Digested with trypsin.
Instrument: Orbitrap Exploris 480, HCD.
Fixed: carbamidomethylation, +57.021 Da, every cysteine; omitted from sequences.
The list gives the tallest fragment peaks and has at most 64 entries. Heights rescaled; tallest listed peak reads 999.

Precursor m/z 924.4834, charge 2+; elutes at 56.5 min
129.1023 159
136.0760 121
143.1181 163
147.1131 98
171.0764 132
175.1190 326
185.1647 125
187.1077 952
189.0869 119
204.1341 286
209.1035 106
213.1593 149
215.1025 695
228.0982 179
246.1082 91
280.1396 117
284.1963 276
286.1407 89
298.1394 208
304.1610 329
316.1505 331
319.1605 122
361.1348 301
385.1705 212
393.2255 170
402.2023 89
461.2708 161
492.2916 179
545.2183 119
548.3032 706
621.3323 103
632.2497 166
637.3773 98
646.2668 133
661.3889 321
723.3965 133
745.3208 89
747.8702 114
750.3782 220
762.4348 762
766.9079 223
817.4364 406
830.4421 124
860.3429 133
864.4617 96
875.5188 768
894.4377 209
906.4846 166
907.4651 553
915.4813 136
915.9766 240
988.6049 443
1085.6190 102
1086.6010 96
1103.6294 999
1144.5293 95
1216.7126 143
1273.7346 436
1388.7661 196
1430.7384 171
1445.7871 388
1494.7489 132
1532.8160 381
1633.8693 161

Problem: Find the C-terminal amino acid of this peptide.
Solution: K = lysine.

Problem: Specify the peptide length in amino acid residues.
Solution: Its length is 18 residues.

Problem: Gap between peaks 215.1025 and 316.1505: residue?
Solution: The gap amounts to 101.0480; the matching residue is threonine (T) at residue mass 101.0477.

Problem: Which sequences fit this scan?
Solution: DVTSGDGIDILTISK(+14.02)DGK
Confidence: 85%
Alternatives: other 15%

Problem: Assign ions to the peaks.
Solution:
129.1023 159 y(1)-H2O
136.0760 121 ?
143.1181 163 ?
147.1131 98 y(1)
171.0764 132 int. TS-H2O
175.1190 326 ?
185.1647 125 ?
187.1077 952 a(2)
189.0869 119 int. TS
204.1341 286 y(2)
209.1035 106 ?
213.1593 149 ?
215.1025 695 b(2)
228.0982 179 int. TSG-H2O
246.1082 91 int. TSG
280.1396 117 ?
284.1963 276 ?
286.1407 89 int. DGI
298.1394 208 b(3)-H2O
304.1610 329 ?
316.1505 331 b(3)
319.1605 122 y(3)
361.1348 301 int. TSGD
385.1705 212 b(4)-H2O
393.2255 170 ?
402.2023 89 ?
461.2708 161 y(4)
492.2916 179 ?
545.2183 119 ?
548.3032 706 y(5)
621.3323 103 ?
632.2497 166 b(7)
637.3773 98 y(12)²⁺
646.2668 133 ?
661.3889 321 y(6)
723.3965 133 y(14)²⁺
745.3208 89 ?
747.8702 114 ?
750.3782 220 ?
762.4348 762 y(7)
766.9079 223 y(15)²⁺
817.4364 406 y(16)²⁺
830.4421 124 ?
860.3429 133 ?
864.4617 96 ?
875.5188 768 y(8)
894.4377 209 ?
906.4846 166 ?
907.4651 553 ?
915.4813 136 prec-H2O²⁺
915.9766 240 prec-NH3²⁺
988.6049 443 y(9)
1085.6190 102 y(10)-H2O
1086.6010 96 y(10)-NH3
1103.6294 999 y(10)
1144.5293 95 ?
1216.7126 143 y(11)
1273.7346 436 y(12)
1388.7661 196 y(13)
1430.7384 171 ?
1445.7871 388 y(14)
1494.7489 132 ?
1532.8160 381 y(15)
1633.8693 161 y(16)

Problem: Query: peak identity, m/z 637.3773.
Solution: Ion y(12)²⁺ is the peak at m/z 637.3773: the last 12 residues (GIDILTISKDGK), charge 2+.

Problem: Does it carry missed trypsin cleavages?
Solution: None were missed.

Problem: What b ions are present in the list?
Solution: b2, b3 and b7.